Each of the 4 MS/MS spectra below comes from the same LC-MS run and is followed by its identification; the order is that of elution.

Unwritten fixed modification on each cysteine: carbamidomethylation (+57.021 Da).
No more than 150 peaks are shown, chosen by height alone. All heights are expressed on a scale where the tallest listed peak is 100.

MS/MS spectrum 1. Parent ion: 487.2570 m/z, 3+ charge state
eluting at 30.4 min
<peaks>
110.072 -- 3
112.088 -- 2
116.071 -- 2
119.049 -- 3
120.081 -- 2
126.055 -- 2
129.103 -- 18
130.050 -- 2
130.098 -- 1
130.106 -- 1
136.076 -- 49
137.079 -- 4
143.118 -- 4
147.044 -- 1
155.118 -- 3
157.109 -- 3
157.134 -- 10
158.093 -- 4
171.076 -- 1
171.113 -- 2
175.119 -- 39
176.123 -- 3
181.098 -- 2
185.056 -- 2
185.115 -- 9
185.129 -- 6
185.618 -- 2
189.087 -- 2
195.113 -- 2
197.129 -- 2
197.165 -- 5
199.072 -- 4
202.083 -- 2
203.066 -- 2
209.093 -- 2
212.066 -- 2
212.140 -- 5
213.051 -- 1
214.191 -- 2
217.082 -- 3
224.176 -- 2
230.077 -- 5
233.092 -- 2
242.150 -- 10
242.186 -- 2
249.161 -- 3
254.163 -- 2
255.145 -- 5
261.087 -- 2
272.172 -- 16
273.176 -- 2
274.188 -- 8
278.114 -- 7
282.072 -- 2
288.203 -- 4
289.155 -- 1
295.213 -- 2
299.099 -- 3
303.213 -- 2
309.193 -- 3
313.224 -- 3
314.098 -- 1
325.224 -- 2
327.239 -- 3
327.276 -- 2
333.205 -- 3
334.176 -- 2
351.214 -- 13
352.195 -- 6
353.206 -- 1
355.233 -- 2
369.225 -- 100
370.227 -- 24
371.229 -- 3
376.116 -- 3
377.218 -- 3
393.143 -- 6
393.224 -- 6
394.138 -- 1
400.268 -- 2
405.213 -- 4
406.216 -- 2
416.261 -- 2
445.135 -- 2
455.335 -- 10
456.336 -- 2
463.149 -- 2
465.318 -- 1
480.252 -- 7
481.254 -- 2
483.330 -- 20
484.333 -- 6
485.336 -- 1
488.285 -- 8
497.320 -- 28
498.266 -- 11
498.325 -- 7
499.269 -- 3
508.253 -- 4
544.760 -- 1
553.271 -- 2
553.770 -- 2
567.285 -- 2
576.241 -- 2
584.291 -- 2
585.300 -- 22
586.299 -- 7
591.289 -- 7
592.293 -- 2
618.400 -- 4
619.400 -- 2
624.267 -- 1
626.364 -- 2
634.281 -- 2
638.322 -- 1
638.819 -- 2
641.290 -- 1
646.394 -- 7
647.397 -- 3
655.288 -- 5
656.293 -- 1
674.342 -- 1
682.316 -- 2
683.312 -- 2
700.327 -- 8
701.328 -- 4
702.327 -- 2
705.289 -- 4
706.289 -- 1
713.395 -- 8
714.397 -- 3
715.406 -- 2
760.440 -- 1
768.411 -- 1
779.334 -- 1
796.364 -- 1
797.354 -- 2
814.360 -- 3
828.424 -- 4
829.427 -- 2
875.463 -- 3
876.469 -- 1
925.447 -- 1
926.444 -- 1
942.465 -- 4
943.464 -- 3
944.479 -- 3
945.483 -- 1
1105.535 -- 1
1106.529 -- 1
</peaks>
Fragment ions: 112.088 -> Imm-R-NH3, 136.076 -> Imm-Y, 137.079 -> Imm-Y M+1, 143.118 -> internal GL-CO, 157.109 -> y1-H2O, 157.134 -> internal IA-CO, 158.093 -> y1-NH3, 171.113 -> internal GL, 175.119 -> y1, 176.123 -> y1 M+1, 185.056 -> internal DS-H2O, 185.115 -> y3++, 185.129 -> internal IA, 185.618 -> y3++ M+1, 189.087 -> internal SE-CO, 195.113 -> internal PP, 199.072 -> internal SE-H2O, 202.083 -> internal ND-CO, 203.066 -> internal DS, 214.191 -> a2, 217.082 -> internal SE, 224.176 -> b2-H2O, 230.077 -> internal ND, 242.150 -> internal IAG, 242.186 -> b2, 254.163 -> y2-H2O, 255.145 -> y2-NH3, 272.172 -> y2, 273.176 -> y2 M+1, 278.114 -> internal YN, 295.213 -> b3-H2O, 313.224 -> b3, 334.176 -> internal GLY, 351.214 -> y3-H2O, 352.195 -> y3-NH3, 355.233 -> internal IAGL, 369.225 -> y3, 370.227 -> y3 M+1, 371.229 -> y3 M+2, 393.143 -> internal YND, 405.213 -> internal AGLY, 406.216 -> internal AGLY M+1, 455.335 -> a5, 456.336 -> a5 M+1, 465.318 -> b5-H2O, 480.252 -> y4-H2O, 481.254 -> y4-H2O M+1, 483.330 -> b5, 484.333 -> b5 M+1, 485.336 -> b5 M+2, 498.266 -> y4, 499.269 -> y4 M+1, 567.285 -> y5-H2O, 585.300 -> y5, 586.299 -> y5 M+1, 618.400 -> a6, 619.400 -> a6 M+1, 646.394 -> b6, 647.397 -> b6 M+1, 682.316 -> y6-H2O, 700.327 -> y6, 701.328 -> y6 M+1, 702.327 -> y6 M+2, 760.440 -> b7, 796.364 -> y7-H2O, 875.463 -> b8, 876.469 -> b8 M+1, 944.479 -> b9-H2O, 945.483 -> b9-H2O M+1
Possible identities:
* KIAGLYNDSEPPR: confident, 99%
Intensity explained: 67% | From protein: SAGA-associated factor 29 (SGF29, Q96ES7) | Residues: 99-111 | Order taken from the database: K1-I2, G4-L5

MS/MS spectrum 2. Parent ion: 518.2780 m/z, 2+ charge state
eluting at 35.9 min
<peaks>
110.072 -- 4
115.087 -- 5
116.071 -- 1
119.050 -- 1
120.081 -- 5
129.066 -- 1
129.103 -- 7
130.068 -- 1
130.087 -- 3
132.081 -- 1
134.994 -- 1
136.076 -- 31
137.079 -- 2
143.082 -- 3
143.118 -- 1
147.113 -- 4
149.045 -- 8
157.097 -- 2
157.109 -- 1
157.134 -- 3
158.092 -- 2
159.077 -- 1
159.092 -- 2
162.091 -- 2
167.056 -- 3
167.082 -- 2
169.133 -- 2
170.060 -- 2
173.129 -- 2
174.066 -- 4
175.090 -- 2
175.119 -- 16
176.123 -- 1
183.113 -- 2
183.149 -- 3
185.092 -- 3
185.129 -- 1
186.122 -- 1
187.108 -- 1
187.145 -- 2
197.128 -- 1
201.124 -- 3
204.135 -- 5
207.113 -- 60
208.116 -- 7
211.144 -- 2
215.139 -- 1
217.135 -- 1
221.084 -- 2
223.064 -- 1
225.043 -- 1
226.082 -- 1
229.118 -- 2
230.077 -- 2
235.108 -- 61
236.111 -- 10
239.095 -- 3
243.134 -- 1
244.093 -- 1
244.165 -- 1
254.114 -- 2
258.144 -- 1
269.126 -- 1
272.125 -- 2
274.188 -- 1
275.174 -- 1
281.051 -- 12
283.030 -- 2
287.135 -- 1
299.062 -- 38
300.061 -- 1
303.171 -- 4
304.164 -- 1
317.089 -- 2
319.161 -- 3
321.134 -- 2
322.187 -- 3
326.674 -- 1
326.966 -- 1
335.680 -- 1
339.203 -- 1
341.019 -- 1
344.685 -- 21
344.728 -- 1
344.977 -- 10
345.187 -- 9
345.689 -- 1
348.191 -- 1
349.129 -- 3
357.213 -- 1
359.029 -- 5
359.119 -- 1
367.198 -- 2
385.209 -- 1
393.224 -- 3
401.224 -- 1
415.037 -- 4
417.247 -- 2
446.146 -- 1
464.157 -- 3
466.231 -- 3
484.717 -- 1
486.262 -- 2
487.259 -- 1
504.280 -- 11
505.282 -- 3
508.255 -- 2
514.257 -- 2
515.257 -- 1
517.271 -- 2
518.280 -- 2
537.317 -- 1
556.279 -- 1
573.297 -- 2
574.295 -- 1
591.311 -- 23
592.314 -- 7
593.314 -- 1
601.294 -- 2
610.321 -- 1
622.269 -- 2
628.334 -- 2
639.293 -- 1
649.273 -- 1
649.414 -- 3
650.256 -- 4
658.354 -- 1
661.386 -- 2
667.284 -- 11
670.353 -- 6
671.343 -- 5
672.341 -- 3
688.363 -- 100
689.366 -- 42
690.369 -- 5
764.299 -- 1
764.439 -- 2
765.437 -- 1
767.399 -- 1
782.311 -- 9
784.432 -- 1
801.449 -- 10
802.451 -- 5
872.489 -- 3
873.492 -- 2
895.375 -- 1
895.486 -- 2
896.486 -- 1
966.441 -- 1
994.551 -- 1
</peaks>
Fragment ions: 136.076 -> Imm-Y, 137.079 -> Imm-Y M+1, 157.097 -> internal PS-CO, 157.109 -> y1-H2O, 157.134 -> internal AL-CO, 158.092 -> y1-NH3, 167.082 -> internal PS-H2O, 173.129 -> internal SL-CO, 175.119 -> y1, 176.123 -> y1 M+1, 183.113 -> internal SL-H2O, 183.149 -> internal LP-CO, 185.092 -> internal PS, 185.129 -> internal AL, 201.124 -> internal SL, 207.113 -> a2, 208.116 -> a2 M+1, 211.144 -> internal LP, 215.139 -> internal LE-CO, 235.108 -> b2, 236.111 -> b2 M+1, 243.134 -> internal LE, 254.114 -> internal PSS-H2O, 272.125 -> internal PSS, 287.135 -> y2-NH3, 304.164 -> y2, 335.680 -> y6-H2O++, 344.685 -> y6++, 345.187 -> y6++ M+1, 345.689 -> y6++ M+2, 348.191 -> b3, 385.209 -> internal LPSS, 401.224 -> y7++, 417.247 -> y3, 504.280 -> y4, 505.282 -> y4 M+1, 518.280 -> precursor++, 573.297 -> y5-H2O, 574.295 -> y5-H2O M+1, 591.311 -> y5, 592.314 -> y5 M+1, 593.314 -> y5 M+2, 601.294 -> b6-H2O, 670.353 -> y6-H2O, 671.343 -> y6-NH3, 672.341 -> y6-NH3 M+1, 688.363 -> y6, 689.366 -> y6 M+1, 690.369 -> y6 M+2, 801.449 -> y7, 802.451 -> y7 M+1, 872.489 -> y8, 873.492 -> y8 M+1
Possible identities:
* YALPSSLER: confident, 99%
Intensity explained: 66% | From protein: YEATS domain-containing protein 2 (YEATS2, Q9ULM3) | Residues: 398-406 | Order taken from the database: none

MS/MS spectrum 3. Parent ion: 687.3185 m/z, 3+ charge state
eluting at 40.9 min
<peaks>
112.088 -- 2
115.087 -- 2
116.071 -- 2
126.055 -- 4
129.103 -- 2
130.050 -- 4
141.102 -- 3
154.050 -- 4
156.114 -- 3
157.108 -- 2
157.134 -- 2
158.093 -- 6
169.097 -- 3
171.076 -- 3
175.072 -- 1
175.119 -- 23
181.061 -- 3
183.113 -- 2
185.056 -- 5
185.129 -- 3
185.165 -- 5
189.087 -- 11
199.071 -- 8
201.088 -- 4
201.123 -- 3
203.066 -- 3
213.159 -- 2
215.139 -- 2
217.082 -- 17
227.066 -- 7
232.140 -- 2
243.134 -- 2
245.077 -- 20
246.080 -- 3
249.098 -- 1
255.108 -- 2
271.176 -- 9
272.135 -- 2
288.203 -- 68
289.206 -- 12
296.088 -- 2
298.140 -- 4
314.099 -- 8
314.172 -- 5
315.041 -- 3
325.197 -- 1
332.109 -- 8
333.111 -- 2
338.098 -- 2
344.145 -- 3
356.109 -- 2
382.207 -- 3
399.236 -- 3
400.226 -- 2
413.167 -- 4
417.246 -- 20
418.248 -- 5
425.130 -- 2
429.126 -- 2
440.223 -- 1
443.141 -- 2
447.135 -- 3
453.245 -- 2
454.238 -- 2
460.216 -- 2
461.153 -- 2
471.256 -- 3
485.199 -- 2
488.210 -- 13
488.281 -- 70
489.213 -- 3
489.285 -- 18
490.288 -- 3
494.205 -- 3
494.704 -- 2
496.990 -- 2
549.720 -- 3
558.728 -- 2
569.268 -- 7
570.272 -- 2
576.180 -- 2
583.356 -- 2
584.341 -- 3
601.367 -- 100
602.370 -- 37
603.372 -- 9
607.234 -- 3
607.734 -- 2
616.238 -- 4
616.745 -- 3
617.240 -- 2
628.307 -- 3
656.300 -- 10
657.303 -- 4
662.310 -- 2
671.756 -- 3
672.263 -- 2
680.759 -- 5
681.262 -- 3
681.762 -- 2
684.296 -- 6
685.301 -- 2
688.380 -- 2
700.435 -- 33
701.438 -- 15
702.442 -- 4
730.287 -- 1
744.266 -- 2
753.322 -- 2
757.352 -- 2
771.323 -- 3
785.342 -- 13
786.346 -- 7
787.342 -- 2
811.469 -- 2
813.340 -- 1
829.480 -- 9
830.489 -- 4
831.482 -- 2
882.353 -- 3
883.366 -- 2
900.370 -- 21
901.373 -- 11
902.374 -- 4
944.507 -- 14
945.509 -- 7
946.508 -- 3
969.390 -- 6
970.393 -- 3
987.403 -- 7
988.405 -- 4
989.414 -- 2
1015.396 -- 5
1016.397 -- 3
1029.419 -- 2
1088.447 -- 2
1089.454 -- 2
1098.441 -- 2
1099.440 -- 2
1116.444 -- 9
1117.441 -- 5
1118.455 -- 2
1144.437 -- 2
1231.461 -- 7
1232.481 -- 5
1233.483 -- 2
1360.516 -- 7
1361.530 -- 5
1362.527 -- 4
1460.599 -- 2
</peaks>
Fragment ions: 112.088 -> Imm-R-NH3, 141.102 -> internal PA-CO, 157.108 -> y1-H2O, 157.134 -> internal LA-CO, 158.093 -> y1-NH3, 169.097 -> internal PA, 175.072 -> internal DS-CO, 175.119 -> y1, 185.056 -> internal DS-H2O, 185.129 -> internal LA, 185.165 -> internal VL-CO, 189.087 -> a2, 199.071 -> b2-H2O, 201.088 -> internal AE, 203.066 -> internal DS, 213.159 -> internal VL, 215.139 -> internal EL-CO, 217.082 -> b2, 227.066 -> internal ED-H2O, 243.134 -> internal EL, 245.077 -> internal ED, 246.080 -> internal ED M+1, 271.176 -> y2-NH3, 272.135 -> internal DR, 288.203 -> y2, 289.206 -> y2 M+1, 298.140 -> internal PAE, 314.099 -> b3-H2O, 314.172 -> internal LAE, 325.197 -> internal RPA, 332.109 -> b3, 333.111 -> b3 M+1, 344.145 -> internal DEV, 399.236 -> y3-H2O, 413.167 -> internal PAED, 417.246 -> y3, 418.248 -> y3 M+1, 440.223 -> internal DRPA, 447.135 -> internal DSED, 454.238 -> internal RPAE, 460.216 -> a4, 461.153 -> internal EDSE, 471.256 -> y4-NH3, 485.199 -> b9-H2O++, 488.210 -> b4, 488.281 -> y4, 489.213 -> b4 M+1, 489.285 -> y4 M+1, 490.288 -> y4 M+2, 494.205 -> b9++, 494.704 -> b9++ M+1, 549.720 -> b10-H2O++, 558.728 -> b10++, 583.356 -> y5-H2O, 584.341 -> y5-NH3, 601.367 -> y5, 602.370 -> y5 M+1, 603.372 -> y5 M+2, 607.234 -> b11-H2O++, 607.734 -> b11-H2O++ M+1, 616.238 -> b11++, 616.745 -> b11++ M+1, 628.307 -> a6, 656.300 -> b6, 657.303 -> b6 M+1, 671.756 -> b12-H2O++, 672.263 -> b12-H2O++ M+1, 680.759 -> b12++, 681.262 -> b12++ M+1, 681.762 -> b12++ M+2, 700.435 -> y6, 701.438 -> y6 M+1, 702.442 -> y6 M+2, 757.352 -> a7, 785.342 -> b7, 786.346 -> b7 M+1, 787.342 -> b7 M+2, 811.469 -> y7-H2O, 829.480 -> y7, 830.489 -> y7 M+1, 882.353 -> b8-H2O, 900.370 -> b8, 901.373 -> b8 M+1, 902.374 -> b8 M+2, 944.507 -> y8, 945.509 -> y8 M+1, 946.508 -> y8 M+2, 969.390 -> b9-H2O, 970.393 -> b9-H2O M+1, 987.403 -> b9, 988.405 -> b9 M+1, 989.414 -> b9 M+2, 1088.447 -> a10, 1089.454 -> a10 M+1, 1098.441 -> b10-H2O, 1099.440 -> b10-H2O M+1, 1116.444 -> b10, 1117.441 -> b10 M+1, 1231.461 -> b11, 1360.516 -> b12, 1361.530 -> b12 M+1, 1362.527 -> b12 M+2
Possible identities:
* SEDRPAEDSEDEVLAELR: confident, 99%
Intensity explained: 87% | From protein: Transcriptional adapter 3 (TADA3, O75528) | Residues: 330-347 | Order taken from the database: S1-E2, P5-A6

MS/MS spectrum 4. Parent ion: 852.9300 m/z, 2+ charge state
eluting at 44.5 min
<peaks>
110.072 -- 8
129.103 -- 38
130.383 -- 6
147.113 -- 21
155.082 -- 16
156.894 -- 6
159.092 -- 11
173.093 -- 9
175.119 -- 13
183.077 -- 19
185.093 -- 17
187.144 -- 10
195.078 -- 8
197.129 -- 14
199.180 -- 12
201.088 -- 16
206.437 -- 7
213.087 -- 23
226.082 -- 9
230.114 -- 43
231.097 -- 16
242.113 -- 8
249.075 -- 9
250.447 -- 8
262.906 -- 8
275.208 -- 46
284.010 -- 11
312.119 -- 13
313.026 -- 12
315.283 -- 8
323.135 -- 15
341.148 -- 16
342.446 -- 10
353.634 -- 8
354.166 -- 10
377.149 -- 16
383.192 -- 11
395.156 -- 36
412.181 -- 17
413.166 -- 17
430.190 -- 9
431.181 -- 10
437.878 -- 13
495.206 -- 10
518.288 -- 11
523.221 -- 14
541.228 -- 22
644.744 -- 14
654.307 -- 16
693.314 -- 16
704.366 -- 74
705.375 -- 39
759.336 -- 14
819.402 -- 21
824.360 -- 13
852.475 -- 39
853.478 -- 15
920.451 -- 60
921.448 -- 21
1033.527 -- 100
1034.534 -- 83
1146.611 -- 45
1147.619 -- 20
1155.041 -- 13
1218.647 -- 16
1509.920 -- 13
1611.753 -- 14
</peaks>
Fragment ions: 129.103 -> y1-H2O, 147.113 -> y1, 159.092 -> Imm-W, 173.093 -> a2, 183.077 -> b2-H2O, 201.088 -> b2, 213.087 -> internal ET-H2O, 230.114 -> internal TQ, 231.097 -> internal ET, 275.208 -> y2, 312.119 -> b3-H2O, 413.166 -> b4-H2O, 431.181 -> b4, 518.288 -> y4, 541.228 -> b5-H2O, 654.307 -> b6-H2O, 704.366 -> y5, 705.375 -> y5 M+1, 819.402 -> y6, 920.451 -> y7, 921.448 -> y7 M+1, 1033.527 -> y8, 1034.534 -> y8 M+1, 1146.611 -> y9, 1147.619 -> y9 M+1
Possible identities:
* EAETQILTDWQDKK: confident, 99%
Intensity explained: 59% | From protein: Transcriptional adapter 3 (TADA3, O75528) | Residues: 65-78 | Order taken from the database: E1-A2, E3-T4, Q11-D12

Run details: Organism: Homo sapiens. Fragmentation mode: HCD.